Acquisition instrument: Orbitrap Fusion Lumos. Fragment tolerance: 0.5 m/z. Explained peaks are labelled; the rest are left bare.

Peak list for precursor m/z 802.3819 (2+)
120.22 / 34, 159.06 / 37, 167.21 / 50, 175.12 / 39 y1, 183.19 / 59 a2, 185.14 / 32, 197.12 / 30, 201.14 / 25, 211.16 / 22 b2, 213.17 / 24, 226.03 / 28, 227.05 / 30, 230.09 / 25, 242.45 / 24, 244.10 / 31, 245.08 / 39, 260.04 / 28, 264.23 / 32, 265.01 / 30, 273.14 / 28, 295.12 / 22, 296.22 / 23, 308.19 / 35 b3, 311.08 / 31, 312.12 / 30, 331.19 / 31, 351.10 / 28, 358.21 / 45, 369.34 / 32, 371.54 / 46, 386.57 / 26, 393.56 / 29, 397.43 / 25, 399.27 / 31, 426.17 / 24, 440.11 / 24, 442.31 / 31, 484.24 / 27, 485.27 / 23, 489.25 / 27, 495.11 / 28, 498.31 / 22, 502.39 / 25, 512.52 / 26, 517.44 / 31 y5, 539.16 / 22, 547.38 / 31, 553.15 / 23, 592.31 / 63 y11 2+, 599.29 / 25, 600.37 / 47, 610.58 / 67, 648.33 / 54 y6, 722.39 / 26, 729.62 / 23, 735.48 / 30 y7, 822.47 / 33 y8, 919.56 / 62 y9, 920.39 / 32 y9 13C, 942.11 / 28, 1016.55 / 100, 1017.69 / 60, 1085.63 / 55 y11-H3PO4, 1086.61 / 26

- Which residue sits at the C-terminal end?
  It is arginine (R).

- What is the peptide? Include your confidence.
  [Gln->pyro-Glu]-QVPLPS[Phospho]PSSMSAALR (high, 99%)

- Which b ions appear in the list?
  b2 and b3.

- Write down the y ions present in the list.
  y1, y5, y6, y7, y8, y9 and y11.

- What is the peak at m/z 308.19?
  The signal at m/z 308.19 corresponds to b3, namely the first 3 residues (QVP), charge 1+.